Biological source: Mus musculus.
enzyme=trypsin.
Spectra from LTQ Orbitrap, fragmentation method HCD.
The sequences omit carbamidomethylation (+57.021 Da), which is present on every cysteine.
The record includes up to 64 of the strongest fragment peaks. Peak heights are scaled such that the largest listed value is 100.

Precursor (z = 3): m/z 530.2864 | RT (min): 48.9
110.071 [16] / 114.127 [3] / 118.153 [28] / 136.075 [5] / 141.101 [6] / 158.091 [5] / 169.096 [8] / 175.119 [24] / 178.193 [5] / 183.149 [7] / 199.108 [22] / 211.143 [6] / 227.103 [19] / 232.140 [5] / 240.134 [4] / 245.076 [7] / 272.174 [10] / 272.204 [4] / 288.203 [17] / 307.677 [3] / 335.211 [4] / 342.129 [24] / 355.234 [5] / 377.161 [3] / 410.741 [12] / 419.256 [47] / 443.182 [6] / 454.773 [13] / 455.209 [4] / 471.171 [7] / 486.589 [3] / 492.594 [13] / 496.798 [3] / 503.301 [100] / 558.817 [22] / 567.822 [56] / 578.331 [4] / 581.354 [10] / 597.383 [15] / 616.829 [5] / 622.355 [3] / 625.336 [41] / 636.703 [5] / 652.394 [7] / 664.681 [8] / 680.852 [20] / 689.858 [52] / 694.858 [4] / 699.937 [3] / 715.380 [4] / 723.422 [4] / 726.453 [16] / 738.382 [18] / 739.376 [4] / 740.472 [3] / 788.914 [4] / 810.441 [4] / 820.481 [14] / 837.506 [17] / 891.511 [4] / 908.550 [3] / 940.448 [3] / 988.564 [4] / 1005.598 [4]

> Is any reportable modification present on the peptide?
No modification to report.

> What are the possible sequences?
LPEDEPAPAAPLRGR, probability 0.99

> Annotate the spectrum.
175.12 is y1 | 232.14 is y2 | 335.21 is y6^2 | 837.51 is y8 | 419.26 is y8^2 | 908.55 is y9 | 454.77 is y9^2 | 1005.60 is y10 | 503.30 is y10^2 | 567.82 is y11^2 | 625.34 is y12^2 | 689.86 is y13^2 | 738.38 is y14^2 | 492.59 is y14^3 | 211.14 is b2 | 455.21 is b4 | 158.09 is y1-NH3 | 581.35 is y5-NH3 | 652.39 is y6-NH3 | 723.42 is y7-NH3 | 820.48 is y8-NH3 | 410.74 is y8-NH3^2 | 891.51 is y9-NH3 | 988.56 is y10-NH3 | 558.82 is y11-H2O^2 | 616.83 is y12-NH3^2 | 680.85 is y13-H2O^2 | 183.15 is a2 | 141.10 is int PA-CO | 169.10 is int PA | 199.11 is int PE-CO | 227.10 is int PE | 240.13 is int APA | 245.08 is int ED | 342.13 is int PED | 471.17 is int PEDE